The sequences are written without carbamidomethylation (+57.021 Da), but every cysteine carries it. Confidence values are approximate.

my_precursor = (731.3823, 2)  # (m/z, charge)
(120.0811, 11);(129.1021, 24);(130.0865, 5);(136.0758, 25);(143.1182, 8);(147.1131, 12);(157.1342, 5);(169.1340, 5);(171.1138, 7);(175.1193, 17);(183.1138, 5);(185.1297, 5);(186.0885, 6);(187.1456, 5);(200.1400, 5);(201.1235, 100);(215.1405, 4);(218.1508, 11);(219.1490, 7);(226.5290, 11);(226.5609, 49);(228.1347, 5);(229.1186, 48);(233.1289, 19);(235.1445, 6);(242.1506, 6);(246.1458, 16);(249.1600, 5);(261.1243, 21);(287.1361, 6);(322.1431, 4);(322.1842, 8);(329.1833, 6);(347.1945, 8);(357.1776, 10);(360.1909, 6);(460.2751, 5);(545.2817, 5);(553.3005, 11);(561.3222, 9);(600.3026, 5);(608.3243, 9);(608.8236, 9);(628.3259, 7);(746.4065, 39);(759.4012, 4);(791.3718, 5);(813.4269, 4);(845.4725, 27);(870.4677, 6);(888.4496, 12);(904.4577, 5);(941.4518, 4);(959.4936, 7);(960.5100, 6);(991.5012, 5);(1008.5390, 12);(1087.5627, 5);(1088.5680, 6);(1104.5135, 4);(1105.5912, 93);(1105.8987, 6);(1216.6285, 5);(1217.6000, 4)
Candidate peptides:
- DLQPYVGQTLEAK [confident]
Mods: none
Monoisotopic mass: 1460.7511 Da
Precursor error: -0.7 ppm
Explained intensity: 67%
Bonds covered: 10 of 12
Measured neutral mass: 1460.750 Da
Peak labels:
(120.0811, 11) [unknown];(129.1021, 24) [y1-H2O];(130.0865, 5) [y1-NH3];(136.0758, 25) [immonium Y];(143.1182, 8) [unknown];(147.1131, 12) [y1];(157.1342, 5) [unknown];(169.1340, 5) [unknown];(171.1138, 7) [unknown];(175.1193, 17) [unknown];(183.1138, 5) [unknown];(185.1297, 5) [unknown];(186.0885, 6) [internal GQ];(187.1456, 5) [internal TL-CO];(200.1400, 5) [y2-H2O];(201.1235, 100) [a2];(215.1405, 4) [internal TL];(218.1508, 11) [y2];(219.1490, 7) [unknown];(226.5290, 11) [unknown];(226.5609, 49) [unknown];(228.1347, 5) [unknown];(229.1186, 48) [b2];(233.1289, 19) [internal PY-CO];(235.1445, 6) [unknown];(242.1506, 6) [internal LQ];(246.1458, 16) [unknown];(249.1600, 5) [unknown];(261.1243, 21) [internal PY];(287.1361, 6) [internal GQT];(322.1431, 4) [unknown];(322.1842, 8) [unknown];(329.1833, 6) [a3];(347.1945, 8) [y3];(357.1776, 10) [b3];(360.1909, 6) [internal PYV];(460.2751, 5) [y4];(545.2817, 5) [unknown];(553.3005, 11) [y10 2+];(561.3222, 9) [y5];(600.3026, 5) [unknown];(608.3243, 9) [y11-H2O 2+];(608.8236, 9) [y11-H2O 2+ isotope];(628.3259, 7) [unknown];(746.4065, 39) [y7];(759.4012, 4) [unknown];(791.3718, 5) [unknown];(813.4269, 4) [unknown];(845.4725, 27) [y8];(870.4677, 6) [unknown];(888.4496, 12) [unknown];(904.4577, 5) [unknown];(941.4518, 4) [unknown];(959.4936, 7) [unknown];(960.5100, 6) [unknown];(991.5012, 5) [unknown];(1008.5390, 12) [y9];(1087.5627, 5) [unknown];(1088.5680, 6) [y10-NH3];(1104.5135, 4) [unknown];(1105.5912, 93) [y10];(1105.8987, 6) [unknown];(1216.6285, 5) [y11-NH3];(1217.6000, 4) [unknown]

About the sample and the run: The proteins had been digested by trypsin. For these measurements the instrument was Orbitrap Exploris 480.